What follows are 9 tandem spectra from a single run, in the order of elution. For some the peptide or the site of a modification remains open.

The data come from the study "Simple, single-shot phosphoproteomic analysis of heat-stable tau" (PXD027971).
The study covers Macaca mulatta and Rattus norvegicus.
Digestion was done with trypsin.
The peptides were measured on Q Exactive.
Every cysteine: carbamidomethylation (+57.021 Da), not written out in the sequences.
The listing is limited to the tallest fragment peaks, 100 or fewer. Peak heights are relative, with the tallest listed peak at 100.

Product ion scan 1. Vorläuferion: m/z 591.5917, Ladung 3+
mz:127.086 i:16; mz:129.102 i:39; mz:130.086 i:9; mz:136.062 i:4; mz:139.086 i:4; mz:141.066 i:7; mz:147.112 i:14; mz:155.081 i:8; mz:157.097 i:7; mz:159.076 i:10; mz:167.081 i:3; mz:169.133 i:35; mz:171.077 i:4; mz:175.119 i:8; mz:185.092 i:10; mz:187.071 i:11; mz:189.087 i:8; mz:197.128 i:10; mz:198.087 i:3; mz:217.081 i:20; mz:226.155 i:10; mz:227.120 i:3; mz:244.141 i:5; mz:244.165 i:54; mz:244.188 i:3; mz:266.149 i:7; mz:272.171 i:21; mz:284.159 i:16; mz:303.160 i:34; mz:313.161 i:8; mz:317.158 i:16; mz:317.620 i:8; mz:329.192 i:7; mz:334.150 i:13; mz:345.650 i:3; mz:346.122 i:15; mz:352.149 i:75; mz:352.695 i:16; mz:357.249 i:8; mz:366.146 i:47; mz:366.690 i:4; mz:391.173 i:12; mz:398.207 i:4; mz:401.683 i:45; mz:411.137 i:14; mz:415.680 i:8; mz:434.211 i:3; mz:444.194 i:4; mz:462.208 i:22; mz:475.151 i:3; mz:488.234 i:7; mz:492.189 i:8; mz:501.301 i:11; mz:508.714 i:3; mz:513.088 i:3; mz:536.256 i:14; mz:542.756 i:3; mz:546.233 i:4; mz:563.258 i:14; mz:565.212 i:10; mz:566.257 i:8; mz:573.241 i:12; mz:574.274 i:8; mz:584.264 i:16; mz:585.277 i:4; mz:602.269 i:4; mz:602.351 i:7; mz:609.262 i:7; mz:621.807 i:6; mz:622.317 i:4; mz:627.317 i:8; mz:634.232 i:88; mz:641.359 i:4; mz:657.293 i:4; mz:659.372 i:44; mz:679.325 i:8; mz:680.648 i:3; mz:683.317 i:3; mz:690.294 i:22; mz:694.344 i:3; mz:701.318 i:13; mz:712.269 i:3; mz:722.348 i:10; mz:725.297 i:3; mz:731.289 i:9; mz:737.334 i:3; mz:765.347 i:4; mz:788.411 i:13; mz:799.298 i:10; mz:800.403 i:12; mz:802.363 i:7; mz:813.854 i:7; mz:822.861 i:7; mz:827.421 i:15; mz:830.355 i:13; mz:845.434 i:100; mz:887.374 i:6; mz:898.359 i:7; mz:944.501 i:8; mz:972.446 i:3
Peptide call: SRS[+79.9663]PGS[+79.9663]PVGEGTGSLPK (prob. 90%) / S[+79.9663]RSPGS[+79.9663]PVGEGTGSLPK (prob. 5%)
The site of the modification is ambiguous.
Molecular formula: C67H115N21O31P2
Bond coverage: 12 of 16
From protein: Alpha-adducin (ADD1, G7MFT4)
Annotation, taking the likeliest candidate: [(129.102, "y1-H2O"), (130.086, "y1-NH3"), (147.112, "y1"), (226.155, "y2-H2O"), (244.141, "b2"), (244.165, "y2"), (313.161, "b3-H3PO4"), (317.620, "b6-H3PO4^2"), (357.249, "y3"), (366.146, "b7-H3PO4^2"), (411.137, "b3"), (415.680, "b8-H3PO4^2"), (444.194, "b9-H3PO4^2"), (501.301, "y5"), (508.714, "b10-H3PO4^2"), (565.212, "b5"), (602.351, "y6"), (634.232, "b6-H3PO4"), (641.359, "y7-H2O"), (659.372, "y7"), (731.289, "b7-H3PO4"), (788.411, "y8"), (827.421, "y9-H2O"), (830.355, "b8-H3PO4"), (845.434, "y9"), (887.374, "b9-H3PO4"), (944.501, "y10")]

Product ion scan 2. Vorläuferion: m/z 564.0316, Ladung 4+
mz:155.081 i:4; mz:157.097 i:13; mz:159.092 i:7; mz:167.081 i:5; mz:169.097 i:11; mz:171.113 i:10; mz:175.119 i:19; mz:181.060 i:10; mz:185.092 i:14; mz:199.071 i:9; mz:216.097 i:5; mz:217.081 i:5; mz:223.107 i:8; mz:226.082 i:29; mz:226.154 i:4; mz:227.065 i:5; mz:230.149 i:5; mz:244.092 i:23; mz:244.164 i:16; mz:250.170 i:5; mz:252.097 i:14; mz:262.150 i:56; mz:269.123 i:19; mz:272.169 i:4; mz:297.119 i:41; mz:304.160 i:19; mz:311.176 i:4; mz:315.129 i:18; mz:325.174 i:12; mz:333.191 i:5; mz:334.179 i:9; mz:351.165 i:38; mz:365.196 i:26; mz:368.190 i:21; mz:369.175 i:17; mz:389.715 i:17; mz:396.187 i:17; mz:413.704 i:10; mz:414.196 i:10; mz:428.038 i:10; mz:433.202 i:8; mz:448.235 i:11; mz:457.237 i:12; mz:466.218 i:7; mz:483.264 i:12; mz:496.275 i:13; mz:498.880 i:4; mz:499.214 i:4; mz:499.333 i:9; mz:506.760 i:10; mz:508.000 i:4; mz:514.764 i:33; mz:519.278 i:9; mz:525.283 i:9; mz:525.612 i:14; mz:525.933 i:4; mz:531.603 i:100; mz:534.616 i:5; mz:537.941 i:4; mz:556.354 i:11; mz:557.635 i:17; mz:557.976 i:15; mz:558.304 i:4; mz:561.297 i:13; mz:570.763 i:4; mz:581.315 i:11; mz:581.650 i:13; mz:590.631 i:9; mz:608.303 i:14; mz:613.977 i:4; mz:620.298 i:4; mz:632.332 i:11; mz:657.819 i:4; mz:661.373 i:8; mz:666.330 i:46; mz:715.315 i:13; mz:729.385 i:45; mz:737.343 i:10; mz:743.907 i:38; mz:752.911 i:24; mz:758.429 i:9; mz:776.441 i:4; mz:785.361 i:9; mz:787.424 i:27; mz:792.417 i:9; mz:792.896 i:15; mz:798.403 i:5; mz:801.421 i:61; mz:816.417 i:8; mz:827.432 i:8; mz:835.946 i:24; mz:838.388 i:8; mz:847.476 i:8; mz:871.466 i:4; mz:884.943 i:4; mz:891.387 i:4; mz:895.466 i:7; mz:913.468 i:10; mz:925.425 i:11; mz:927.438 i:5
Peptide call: ENAVAPS[+79.9663]PVRAPAPSPAKEER (prob. 90%) / ENAVAPSPVRAPAPS[+79.9663]PAKEER (prob. 10%)
The site of the modification is ambiguous.
Molecular formula: C93H154N29O34P
Bond coverage: 13 of 20
Annotation, taking the likeliest candidate: [(175.119, "y1"), (216.097, "a2"), (226.082, "b2-H2O"), (227.065, "b2-NH3"), (244.092, "b2"), (297.119, "b3-H2O"), (304.160, "y2"), (315.129, "b3"), (365.196, "y6^2"), (396.187, "b4-H2O"), (414.196, "b4"), (433.202, "y3"), (448.235, "y8-H2O^2"), (457.237, "y8^2"), (561.297, "y4"), (613.977, "y17^3"), (632.332, "y5"), (729.385, "y6"), (743.907, "y14-H2O^2"), (752.911, "y14^2"), (787.424, "y15-H3PO4^2"), (798.403, "y7-H2O"), (816.417, "y7"), (835.946, "y16-H3PO4^2"), (838.388, "b17-NH3^2"), (871.466, "y17-H3PO4^2"), (884.943, "y16^2"), (895.466, "y8-H2O"), (913.468, "y8")]

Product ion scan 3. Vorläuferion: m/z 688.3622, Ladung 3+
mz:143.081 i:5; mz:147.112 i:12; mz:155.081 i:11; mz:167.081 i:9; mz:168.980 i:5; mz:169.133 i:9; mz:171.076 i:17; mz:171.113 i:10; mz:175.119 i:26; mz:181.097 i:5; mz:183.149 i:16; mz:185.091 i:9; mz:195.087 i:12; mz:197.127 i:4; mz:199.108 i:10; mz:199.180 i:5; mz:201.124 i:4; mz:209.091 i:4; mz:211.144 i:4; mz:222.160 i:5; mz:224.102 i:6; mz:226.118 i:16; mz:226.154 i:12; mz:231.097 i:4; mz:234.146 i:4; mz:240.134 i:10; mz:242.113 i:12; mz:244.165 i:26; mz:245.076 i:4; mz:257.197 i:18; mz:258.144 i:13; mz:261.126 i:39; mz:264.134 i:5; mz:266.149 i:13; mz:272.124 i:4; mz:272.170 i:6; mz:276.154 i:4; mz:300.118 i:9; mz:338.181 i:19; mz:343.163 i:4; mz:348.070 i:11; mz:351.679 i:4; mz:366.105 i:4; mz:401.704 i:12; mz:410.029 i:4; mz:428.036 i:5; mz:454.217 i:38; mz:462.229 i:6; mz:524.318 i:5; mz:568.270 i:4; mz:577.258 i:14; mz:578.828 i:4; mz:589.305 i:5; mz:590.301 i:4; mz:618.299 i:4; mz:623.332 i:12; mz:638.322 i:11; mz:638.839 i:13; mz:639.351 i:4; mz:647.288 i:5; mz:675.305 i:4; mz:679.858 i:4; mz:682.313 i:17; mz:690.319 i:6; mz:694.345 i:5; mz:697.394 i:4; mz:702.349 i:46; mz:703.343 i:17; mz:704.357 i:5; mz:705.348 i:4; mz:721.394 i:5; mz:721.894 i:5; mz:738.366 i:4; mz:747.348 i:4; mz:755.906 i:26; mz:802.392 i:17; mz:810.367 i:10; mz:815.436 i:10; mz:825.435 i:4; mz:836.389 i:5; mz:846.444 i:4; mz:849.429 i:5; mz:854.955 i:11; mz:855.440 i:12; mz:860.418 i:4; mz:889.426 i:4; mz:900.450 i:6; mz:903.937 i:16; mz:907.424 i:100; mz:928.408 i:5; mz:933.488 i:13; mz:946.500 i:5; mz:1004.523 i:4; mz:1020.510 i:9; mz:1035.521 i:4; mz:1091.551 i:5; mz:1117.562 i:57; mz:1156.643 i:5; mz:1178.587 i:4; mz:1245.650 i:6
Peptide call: KKPTS[+79.9663]PVKPIPQNTEYR (prob. 98%)
Molecular formula: C89H148N25O29P
Bond coverage: 11 of 16
Annotation: [(175.119, "y1"), (257.197, "b2"), (338.181, "y2"), (366.105, "int. PTS[+79.9663]"), (454.217, "y7^2"), (524.318, "b5-H3PO4"), (568.270, "y4"), (578.828, "b10^2"), (623.332, "y10^2"), (682.313, "y5"), (690.319, "int. PTS[+79.9663]PVK"), (721.394, "y12^2"), (721.894, "y12^2 iso1"), (755.906, "y13-H3PO4^2"), (810.367, "y6"), (854.955, "y15-H3PO4^2"), (903.937, "y15^2"), (907.424, "y7"), (946.500, "b8"), (1020.510, "y8"), (1117.562, "y9"), (1156.643, "b10"), (1245.650, "y10")]

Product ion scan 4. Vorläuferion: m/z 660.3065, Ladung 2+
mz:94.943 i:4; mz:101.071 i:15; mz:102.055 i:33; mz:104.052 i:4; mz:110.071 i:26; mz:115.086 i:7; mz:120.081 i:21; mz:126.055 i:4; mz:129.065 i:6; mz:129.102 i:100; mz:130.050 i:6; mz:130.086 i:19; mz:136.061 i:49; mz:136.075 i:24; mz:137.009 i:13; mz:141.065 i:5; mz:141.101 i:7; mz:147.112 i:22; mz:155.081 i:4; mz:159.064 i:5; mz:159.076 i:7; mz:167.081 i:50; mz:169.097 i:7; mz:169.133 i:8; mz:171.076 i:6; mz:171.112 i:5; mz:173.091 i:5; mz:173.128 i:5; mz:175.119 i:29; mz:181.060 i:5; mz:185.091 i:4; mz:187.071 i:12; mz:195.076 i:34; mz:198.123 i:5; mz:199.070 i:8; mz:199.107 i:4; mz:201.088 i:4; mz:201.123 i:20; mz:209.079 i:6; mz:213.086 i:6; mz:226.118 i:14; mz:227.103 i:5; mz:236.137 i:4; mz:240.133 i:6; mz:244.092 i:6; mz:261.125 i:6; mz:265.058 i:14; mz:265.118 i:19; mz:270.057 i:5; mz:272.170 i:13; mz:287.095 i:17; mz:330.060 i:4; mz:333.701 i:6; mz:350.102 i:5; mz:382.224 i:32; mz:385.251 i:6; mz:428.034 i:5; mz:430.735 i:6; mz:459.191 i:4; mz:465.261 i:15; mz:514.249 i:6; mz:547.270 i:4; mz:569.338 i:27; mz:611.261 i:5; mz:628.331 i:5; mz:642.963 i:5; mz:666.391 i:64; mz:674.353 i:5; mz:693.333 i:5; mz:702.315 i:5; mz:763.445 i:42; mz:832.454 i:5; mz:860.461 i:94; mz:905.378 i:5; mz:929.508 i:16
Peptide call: EYPS[+79.9663]PPPSPLR (prob. 95%)
Molecular formula: C57H87N14O20P
Bond coverage: 6 of 10
Annotation: [(102.055, "a1"), (136.075, "immonium Y"), (175.119, "y1"), (265.118, "a2"), (333.701, "y6^2"), (382.224, "y7^2"), (385.251, "y3"), (459.191, "b4-H3PO4"), (465.261, "y9-H3PO4^2"), (514.249, "y9^2"), (569.338, "y5"), (666.391, "y6"), (763.445, "y7"), (832.454, "y8-H3PO4"), (929.508, "y9-H3PO4")]

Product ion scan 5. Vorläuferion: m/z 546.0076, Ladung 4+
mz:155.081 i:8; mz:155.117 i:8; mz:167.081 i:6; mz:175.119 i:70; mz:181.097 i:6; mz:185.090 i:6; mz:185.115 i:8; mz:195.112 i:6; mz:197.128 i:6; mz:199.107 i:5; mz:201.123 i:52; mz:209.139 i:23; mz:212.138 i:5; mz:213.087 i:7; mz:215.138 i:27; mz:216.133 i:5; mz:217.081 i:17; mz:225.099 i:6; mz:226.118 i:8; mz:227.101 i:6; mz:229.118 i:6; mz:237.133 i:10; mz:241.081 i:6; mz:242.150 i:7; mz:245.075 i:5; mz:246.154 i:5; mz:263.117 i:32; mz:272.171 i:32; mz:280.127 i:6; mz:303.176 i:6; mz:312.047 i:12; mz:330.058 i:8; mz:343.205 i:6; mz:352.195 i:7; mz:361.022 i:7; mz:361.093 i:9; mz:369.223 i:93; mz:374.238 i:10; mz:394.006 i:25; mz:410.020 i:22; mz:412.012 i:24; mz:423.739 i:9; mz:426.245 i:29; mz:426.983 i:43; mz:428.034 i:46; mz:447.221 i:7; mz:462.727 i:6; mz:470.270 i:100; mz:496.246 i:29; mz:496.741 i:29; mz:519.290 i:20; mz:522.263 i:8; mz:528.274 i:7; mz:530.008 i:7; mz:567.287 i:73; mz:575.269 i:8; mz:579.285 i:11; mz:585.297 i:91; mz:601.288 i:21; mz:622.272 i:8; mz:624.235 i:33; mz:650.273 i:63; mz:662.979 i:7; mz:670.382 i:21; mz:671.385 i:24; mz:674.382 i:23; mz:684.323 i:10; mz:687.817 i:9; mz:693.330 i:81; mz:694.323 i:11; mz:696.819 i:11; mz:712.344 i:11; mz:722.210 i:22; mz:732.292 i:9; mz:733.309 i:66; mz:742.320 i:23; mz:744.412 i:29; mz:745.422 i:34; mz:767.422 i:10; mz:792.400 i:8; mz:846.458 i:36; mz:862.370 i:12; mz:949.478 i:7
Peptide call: SGGDTHS[+79.9663]PPRGLGPSIDTPPR (prob. 45%) / SGGDT[+79.9663]HSPPRGLGPSIDTPPR (prob. 25%) / S[+79.9663]GGDTHSPPRGLGPSIDTPPR (prob. 20%)
The site of the modification is ambiguous.
Annotation, taking the likeliest candidate: [(155.081, "int. GP"), (167.081, "int. PS-H2O"), (175.119, "y1"), (181.097, "int. TP-H2O"), (185.090, "int. PS"), (185.115, "y3^2"), (195.112, "int. PP"), (199.107, "int. TP"), (201.123, "int. SI"), (217.081, "int. DT"), (229.118, "int. ID"), (272.171, "y2"), (352.195, "y3-NH3"), (369.223, "y3"), (470.270, "y4"), (567.287, "y5-H2O"), (585.297, "y5"), (601.288, "b13-H3PO4^2"), (624.235, "b7-H3PO4"), (650.273, "b13^2"), (693.330, "b15-H3PO4^2"), (722.210, "b7"), (733.309, "b15-H2O^2"), (742.320, "b15^2")]

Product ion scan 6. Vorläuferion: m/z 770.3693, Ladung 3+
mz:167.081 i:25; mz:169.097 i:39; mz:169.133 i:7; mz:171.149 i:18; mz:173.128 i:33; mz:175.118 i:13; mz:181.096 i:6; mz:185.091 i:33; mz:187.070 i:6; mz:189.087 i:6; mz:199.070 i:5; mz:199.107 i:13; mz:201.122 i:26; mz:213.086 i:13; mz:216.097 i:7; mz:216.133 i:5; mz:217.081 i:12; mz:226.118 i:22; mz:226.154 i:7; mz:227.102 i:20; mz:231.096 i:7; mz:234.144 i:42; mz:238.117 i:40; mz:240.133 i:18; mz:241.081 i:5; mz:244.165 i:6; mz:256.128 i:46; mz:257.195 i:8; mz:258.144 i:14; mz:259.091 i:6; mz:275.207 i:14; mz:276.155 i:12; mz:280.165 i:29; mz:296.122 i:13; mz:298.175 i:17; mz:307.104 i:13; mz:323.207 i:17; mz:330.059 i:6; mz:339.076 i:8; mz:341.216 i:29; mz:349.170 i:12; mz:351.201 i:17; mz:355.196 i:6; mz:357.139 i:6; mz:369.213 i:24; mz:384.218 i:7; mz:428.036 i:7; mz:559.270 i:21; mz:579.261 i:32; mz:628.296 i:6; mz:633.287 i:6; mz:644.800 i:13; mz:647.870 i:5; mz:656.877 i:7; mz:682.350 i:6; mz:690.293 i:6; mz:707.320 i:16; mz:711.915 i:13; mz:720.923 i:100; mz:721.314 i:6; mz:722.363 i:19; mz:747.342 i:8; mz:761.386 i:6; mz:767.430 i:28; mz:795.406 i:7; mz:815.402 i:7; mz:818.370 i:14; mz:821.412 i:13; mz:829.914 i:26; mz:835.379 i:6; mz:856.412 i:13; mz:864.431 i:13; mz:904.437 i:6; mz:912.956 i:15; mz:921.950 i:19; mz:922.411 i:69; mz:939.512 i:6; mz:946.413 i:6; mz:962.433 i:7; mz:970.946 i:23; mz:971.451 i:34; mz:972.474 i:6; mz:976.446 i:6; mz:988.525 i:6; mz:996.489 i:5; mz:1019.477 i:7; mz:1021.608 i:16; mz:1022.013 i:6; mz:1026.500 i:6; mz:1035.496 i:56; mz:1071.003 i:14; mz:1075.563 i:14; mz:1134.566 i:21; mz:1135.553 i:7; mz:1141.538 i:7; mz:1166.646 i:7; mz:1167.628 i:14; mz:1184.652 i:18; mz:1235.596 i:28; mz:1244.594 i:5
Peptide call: APSLPSS[+79.9663]PEKTVLSQQTEDSK (prob. 98%)
Molecular formula: C94H158N25O40P
Bond coverage: 14 of 20
Annotation: [(169.097, "b2"), (216.133, "y2-H2O"), (231.096, "y4-NH3^2"), (234.144, "y2"), (238.117, "b3-H2O"), (256.128, "b3"), (280.165, "int. PSL-H2O"), (298.175, "int. PSL"), (341.216, "a4"), (349.170, "y3"), (351.201, "b4-H2O"), (355.196, "int. PEK"), (369.213, "b4"), (559.270, "y10-NH3^2"), (579.261, "y5"), (682.350, "y12^2"), (690.293, "y6-NH3"), (707.320, "y6"), (795.406, "y14^2"), (829.914, "y15-H3PO4^2"), (835.379, "y7"), (921.950, "y17-H3PO4^2"), (922.411, "y8"), (962.433, "y17-NH3^2"), (970.946, "y17^2"), (971.451, "y17^2 iso1"), (1022.013, "y19-H3PO4^2"), (1035.496, "y9"), (1071.003, "y19^2"), (1134.566, "y10"), (1235.596, "y11")]

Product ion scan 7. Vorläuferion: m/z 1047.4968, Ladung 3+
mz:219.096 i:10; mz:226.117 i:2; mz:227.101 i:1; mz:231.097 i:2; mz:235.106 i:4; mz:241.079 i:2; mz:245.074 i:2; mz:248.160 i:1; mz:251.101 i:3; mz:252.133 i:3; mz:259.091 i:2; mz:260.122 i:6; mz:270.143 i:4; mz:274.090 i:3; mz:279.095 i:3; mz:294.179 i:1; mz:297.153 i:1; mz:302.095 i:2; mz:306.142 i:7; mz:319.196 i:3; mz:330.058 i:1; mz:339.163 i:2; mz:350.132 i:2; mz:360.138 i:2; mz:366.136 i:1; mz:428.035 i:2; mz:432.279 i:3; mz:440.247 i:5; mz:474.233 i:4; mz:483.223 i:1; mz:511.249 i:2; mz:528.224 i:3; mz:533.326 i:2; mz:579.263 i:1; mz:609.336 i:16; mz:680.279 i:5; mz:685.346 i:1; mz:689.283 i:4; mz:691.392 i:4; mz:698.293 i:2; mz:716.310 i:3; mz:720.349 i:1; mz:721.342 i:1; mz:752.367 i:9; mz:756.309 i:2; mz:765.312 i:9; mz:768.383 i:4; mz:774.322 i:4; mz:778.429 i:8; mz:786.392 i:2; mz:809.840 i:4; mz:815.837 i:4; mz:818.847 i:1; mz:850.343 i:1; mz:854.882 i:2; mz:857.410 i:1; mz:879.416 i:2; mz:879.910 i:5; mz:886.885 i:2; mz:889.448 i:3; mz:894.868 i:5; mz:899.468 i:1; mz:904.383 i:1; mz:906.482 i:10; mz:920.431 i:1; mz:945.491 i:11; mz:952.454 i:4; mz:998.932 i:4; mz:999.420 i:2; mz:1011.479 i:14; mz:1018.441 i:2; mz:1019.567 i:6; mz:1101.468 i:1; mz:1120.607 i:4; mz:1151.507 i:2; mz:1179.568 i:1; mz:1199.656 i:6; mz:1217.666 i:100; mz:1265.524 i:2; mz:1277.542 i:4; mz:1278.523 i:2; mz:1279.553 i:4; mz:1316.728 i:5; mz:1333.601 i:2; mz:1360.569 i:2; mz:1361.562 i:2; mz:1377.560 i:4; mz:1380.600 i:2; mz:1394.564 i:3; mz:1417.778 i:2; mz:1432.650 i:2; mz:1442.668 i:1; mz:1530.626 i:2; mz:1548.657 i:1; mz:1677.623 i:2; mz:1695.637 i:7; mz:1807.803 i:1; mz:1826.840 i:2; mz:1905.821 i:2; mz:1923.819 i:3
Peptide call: SATPATDGRAT[+79.9663]PATEESTVPTIQSSATLATK (prob. 85%) / other (prob. 15%)
Molecular formula: C127H215N36O54P
Bond coverage: 16 of 30
From protein: CaM kinase-like vesicle-associated protein (CAMKV, H9FZN0)
Annotation: [(231.097, "int. TE"), (241.079, "int. EE-H2O"), (248.160, "y2"), (252.133, "int. ATP-H2O"), (259.091, "int. EE"), (260.122, "b3"), (270.143, "int. ATP"), (319.196, "y3"), (339.163, "b4-H2O"), (360.138, "int. TEE"), (432.279, "y4"), (440.247, "int. PTIQ"), (511.249, "b6-H2O"), (528.224, "int. PATEE"), (533.326, "y5"), (609.336, "y12^2"), (691.392, "y7"), (778.429, "y8"), (809.840, "b16-H2O^2"), (818.847, "b16^2"), (857.410, "b9"), (889.448, "y9-NH3"), (906.482, "y9"), (1011.479, "b11-H3PO4"), (1019.567, "y10"), (1120.607, "y11"), (1179.568, "b13-H3PO4"), (1199.656, "y12-H2O"), (1217.666, "y12"), (1277.542, "b13"), (1316.728, "y13"), (1360.569, "b14-H2O"), (1361.562, "b14-NH3"), (1417.778, "y14"), (1905.821, "b19-H2O"), (1923.819, "b19")]

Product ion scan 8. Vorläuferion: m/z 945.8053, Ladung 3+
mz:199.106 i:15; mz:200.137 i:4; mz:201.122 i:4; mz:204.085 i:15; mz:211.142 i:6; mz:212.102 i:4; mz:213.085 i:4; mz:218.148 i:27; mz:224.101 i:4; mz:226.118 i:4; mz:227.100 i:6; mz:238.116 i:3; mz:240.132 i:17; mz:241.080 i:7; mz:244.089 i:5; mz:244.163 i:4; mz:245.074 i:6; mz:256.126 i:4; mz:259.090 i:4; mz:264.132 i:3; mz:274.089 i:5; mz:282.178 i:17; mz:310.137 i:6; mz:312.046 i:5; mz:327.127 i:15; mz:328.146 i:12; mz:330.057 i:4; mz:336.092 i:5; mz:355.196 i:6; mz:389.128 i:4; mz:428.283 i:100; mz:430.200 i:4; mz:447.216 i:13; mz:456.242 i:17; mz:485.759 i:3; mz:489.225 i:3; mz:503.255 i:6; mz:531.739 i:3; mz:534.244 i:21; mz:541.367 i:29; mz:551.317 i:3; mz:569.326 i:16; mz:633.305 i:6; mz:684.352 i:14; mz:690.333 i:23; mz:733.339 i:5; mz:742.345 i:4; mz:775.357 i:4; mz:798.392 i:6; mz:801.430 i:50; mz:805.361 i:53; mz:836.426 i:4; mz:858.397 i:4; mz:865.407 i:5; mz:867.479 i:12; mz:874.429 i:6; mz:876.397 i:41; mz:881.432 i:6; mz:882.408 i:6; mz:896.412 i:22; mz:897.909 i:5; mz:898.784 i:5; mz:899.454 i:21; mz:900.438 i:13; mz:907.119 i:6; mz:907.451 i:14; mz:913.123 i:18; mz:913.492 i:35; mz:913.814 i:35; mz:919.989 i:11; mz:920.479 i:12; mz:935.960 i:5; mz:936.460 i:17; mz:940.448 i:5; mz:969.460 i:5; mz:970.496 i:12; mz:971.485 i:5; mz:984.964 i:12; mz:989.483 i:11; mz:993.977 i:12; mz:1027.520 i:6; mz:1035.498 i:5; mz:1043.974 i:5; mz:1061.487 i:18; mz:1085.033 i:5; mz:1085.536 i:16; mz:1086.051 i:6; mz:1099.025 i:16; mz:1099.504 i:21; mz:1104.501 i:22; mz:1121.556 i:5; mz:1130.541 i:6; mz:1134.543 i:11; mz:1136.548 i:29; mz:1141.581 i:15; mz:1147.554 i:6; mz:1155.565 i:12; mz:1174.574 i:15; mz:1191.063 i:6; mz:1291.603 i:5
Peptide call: TPEKLDNTPAS[+79.9663]PPRSPAEPNDIPIAK (prob. 90%)
Molecular formula: C120H196N33O44P
Bond coverage: 11 of 25
Annotation: [(199.106, "b2"), (200.137, "y2-H2O"), (201.122, "y2-NH3"), (211.142, "int. IP"), (212.102, "int. PN"), (218.148, "y2"), (227.100, "int. PE"), (238.116, "int. SPA-H2O"), (256.126, "int. SPA"), (282.178, "int. PIA"), (310.137, "b3-H2O"), (327.127, "int. PND"), (328.146, "b3"), (336.092, "int. PAS[+79.9663]"), (355.196, "int. PEK"), (428.283, "y4"), (456.242, "b4"), (541.367, "y5"), (551.317, "b5-H2O"), (569.326, "b5"), (684.352, "b6"), (798.392, "b7"), (801.430, "y15^2"), (867.479, "y8"), (876.397, "b16-NH3^2"), (881.432, "b8-H2O"), (882.408, "b8-NH3"), (919.989, "y18-H3PO4^2"), (935.960, "b18-H3PO4^2"), (1027.520, "y20-H3PO4^2"), (1085.033, "y21-H3PO4^2"), (1099.025, "b21-H3PO4^2"), (1136.548, "b11-H3PO4"), (1141.581, "y22-H3PO4^2"), (1155.565, "b22-H3PO4^2")]

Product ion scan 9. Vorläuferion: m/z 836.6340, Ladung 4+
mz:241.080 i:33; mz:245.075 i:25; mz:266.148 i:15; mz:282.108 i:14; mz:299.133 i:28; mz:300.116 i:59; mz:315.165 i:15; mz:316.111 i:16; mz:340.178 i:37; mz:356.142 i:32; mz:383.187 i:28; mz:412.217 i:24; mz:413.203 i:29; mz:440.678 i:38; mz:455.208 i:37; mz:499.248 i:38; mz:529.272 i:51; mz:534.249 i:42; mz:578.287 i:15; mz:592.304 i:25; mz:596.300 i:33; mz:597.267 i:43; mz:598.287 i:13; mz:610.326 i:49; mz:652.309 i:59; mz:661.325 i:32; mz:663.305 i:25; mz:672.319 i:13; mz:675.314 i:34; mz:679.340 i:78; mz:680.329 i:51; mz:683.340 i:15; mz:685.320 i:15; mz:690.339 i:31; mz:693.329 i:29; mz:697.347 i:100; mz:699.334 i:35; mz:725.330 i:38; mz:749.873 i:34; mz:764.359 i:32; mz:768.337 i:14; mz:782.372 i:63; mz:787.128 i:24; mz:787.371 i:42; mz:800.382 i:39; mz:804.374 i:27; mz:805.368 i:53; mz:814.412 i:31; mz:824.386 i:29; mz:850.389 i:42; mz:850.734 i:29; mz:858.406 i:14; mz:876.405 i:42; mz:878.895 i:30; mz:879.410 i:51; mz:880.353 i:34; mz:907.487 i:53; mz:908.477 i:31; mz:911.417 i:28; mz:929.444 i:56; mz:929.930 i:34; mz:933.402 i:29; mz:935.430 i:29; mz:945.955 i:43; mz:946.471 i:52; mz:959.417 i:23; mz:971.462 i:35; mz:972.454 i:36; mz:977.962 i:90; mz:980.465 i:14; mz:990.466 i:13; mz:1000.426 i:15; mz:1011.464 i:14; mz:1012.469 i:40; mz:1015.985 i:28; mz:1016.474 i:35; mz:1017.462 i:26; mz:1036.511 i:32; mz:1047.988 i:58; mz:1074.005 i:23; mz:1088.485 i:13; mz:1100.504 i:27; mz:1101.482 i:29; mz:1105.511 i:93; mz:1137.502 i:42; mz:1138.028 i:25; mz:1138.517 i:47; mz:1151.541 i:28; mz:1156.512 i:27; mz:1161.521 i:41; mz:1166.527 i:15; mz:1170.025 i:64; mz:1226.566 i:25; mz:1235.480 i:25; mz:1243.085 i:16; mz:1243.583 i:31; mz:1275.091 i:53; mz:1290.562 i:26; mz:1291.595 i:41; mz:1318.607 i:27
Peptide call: TPPSNLSPIEDAS[+79.9663]PTEELRQAAEM[+15.9949]EELHR (prob. 98%)
Molecular formula: C136H220N39O55PS
Bond coverage: 15 of 28
Annotation: [(299.133, "int. PSN"), (315.165, "int. SNL"), (316.111, "int. EDA"), (383.187, "b4"), (412.217, "int. PSNL"), (455.208, "int. PIED"), (499.248, "int. PSNLS"), (592.304, "b6-H2O"), (596.300, "int. PPSNLS"), (610.326, "b6"), (652.309, "y16^3"), (661.325, "y11-CH4SO^2"), (679.340, "b7-H2O"), (680.329, "b7-NH3"), (683.340, "y5"), (693.329, "y11^2"), (697.347, "b7"), (749.873, "y12^2"), (814.412, "y13^2"), (878.895, "y14^2"), (907.487, "b9"), (929.444, "y15^2"), (959.417, "y7"), (977.962, "y16^2"), (1012.469, "y8-H2O"), (1036.511, "b10"), (1047.988, "y18-H3PO4^2"), (1088.485, "y18-NH3^2"), (1101.482, "y9"), (1105.511, "y19-H3PO4^2"), (1151.541, "b11"), (1170.025, "y20-H3PO4^2"), (1226.566, "y21-H3PO4^2"), (1275.091, "y22-H3PO4^2"), (1291.595, "b13-H3PO4"), (1318.607, "y23-H3PO4^2")]